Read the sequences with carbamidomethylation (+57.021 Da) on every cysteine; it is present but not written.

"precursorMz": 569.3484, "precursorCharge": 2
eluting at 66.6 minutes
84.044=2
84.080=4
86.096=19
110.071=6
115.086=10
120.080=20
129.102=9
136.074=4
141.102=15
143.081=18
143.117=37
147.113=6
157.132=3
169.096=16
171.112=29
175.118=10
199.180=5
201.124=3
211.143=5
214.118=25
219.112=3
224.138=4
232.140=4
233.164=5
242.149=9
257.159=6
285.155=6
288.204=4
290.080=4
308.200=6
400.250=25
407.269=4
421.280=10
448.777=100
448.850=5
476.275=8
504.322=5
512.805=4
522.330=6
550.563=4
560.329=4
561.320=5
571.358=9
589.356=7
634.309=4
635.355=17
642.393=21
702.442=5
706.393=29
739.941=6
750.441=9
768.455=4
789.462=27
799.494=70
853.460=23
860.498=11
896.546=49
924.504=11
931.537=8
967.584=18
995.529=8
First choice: GIAPPIITVEK 0.99
Precursor mass error: +1.5 ppm
Share of listed intensity explained: 56%
Backbone bonds with an ion: 7 of 10
Protein: Transcription factor s-ii (Tfiis), central domain-containing protein (TGME49_224660, S8GEU8)
Protein positions: 956-966
Taxon: Toxoplasma gondii
Measured neutral mass: 1136.682 Da
Order not fixed by the main ion series: G1-I2, T8-E10
Peak identities: {"Imm-E-H2O": 84.044, "Imm-K-NH3": 84.080, "Imm-L/I": 86.096, "y1-H2O+": 129.102, "internal AP-CO": 141.102, "a2+": 143.117, "y1+": 147.113, "internal AP": 169.096, "b2+": 171.112, "internal TV": 201.124, "internal PI": 211.143, "b3-H2O+": 224.138, "b3+": 242.149, "y7++": 400.250, "internal PPII": 421.280, "y8++": 448.777, "y4+": 476.275, "internal PPIIT": 522.330, "y5+": 589.356, "y6+": 702.442, "y7+": 799.494, "y8+": 896.546, "y9+": 967.584}
Probably mixed in: AAAAFASM(ox)LLR [z=2] - b2+ 143.081, y1+ 175.118, b3+ 214.118, b4+ 285.155, y2+ 288.204, y5+ 635.355, y6+ 706.393, y7+ 853.460, y8+ 924.504

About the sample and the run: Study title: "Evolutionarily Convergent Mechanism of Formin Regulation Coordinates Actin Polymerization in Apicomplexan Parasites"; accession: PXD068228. Species sampled: Toxoplasma gondii ME49. The sample: strain: ME49; extract: in-gel tryptic digest. The proteins had been digested by trypsin. Acquisition instrument: Orbitrap Eclipse.